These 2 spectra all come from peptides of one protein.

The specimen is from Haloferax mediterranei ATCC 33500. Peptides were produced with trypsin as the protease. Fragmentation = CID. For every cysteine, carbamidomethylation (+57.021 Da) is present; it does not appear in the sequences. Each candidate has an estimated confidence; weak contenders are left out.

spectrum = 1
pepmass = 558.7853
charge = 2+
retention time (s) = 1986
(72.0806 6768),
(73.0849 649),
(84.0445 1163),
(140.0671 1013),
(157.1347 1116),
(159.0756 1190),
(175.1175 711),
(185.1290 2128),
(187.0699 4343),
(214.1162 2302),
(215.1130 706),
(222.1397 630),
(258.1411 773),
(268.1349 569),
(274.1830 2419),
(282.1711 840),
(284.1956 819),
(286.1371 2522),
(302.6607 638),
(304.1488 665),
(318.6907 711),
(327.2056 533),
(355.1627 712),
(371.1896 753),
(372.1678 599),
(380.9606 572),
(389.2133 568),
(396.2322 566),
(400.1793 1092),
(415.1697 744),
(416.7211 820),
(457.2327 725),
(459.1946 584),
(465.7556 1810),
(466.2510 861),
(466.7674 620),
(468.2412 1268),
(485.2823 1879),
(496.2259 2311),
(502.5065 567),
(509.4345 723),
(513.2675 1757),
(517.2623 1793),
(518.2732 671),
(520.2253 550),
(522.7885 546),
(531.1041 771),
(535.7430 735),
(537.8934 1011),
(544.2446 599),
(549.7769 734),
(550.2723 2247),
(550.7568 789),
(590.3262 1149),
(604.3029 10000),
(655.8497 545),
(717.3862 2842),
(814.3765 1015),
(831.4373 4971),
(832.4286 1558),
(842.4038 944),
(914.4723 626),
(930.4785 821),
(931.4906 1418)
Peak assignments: 604.3029 y5, 72.0806 immonium V, 831.4373 y7, 187.0699 b2, 717.3862 y6, 286.1371 b3, 274.1830 y2, 214.1162 int(VN), 550.2723 prec-NH3(2+), 465.7556 y8(2+), 513.2675 b5, 159.0756 a2, 84.0445 immonium E-H2O, 400.1793 b4, 258.1411 a3, 549.7769 prec-H2O(2+), 457.2327 y8-NH3(2+), 175.1175 y1, 73.0849 immonium V M+1, 302.6607 y5(2+), 389.2133 y3
Call: GEVNISQDVR
ID confidence: firm, 99%

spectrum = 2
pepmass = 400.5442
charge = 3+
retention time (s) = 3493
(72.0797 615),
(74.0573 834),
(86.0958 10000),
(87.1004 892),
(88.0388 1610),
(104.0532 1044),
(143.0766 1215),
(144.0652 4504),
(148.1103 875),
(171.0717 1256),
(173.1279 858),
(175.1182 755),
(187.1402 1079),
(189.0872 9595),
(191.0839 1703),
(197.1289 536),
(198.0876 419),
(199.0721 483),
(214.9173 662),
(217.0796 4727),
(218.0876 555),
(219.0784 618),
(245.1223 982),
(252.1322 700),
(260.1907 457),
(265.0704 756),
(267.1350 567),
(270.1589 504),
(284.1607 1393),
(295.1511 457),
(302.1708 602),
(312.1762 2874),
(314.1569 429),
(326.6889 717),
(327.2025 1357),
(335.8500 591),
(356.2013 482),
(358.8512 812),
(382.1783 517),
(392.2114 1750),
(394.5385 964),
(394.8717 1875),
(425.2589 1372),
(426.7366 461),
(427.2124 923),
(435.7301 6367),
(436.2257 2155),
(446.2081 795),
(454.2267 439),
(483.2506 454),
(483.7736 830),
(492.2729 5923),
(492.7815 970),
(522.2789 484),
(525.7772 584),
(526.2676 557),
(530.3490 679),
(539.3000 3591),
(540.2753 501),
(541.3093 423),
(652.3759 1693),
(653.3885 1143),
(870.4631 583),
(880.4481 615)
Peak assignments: 86.0958 immonium L/I, 189.0872 a2, 435.7301 y7(2+), 492.2729 y8(2+), 217.0796 b2, 539.3000 y4, 312.1762 y2, 394.8717 prec-NH3(3+), 392.2114 y6(2+), 191.0839 int(SM-CO), 652.3759 y5, 88.0388 a1, 425.2589 y3, 104.0532 immonium M, 394.5385 prec-H2O(3+), 427.2124 y7-NH3(2+), 87.1004 immonium L/I M+1, 175.1182 y1, 219.0784 int(SM), 302.1708 a3, 870.4631 y7, 270.1589 y4(2+), 522.2789 y4-NH3, 199.0721 b2-H2O, 295.1511 y2-NH3
Call: DTLSMLNIHR
ID confidence: firm, 99%

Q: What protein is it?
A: Large ribosomal subunit protein uL30 (rpl30P, I3R7N8).

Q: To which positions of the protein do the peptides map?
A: GEVNISQDVR (9-18), DTLSMLNIHR (19-28).

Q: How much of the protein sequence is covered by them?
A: 20 of its 154 residues (13%).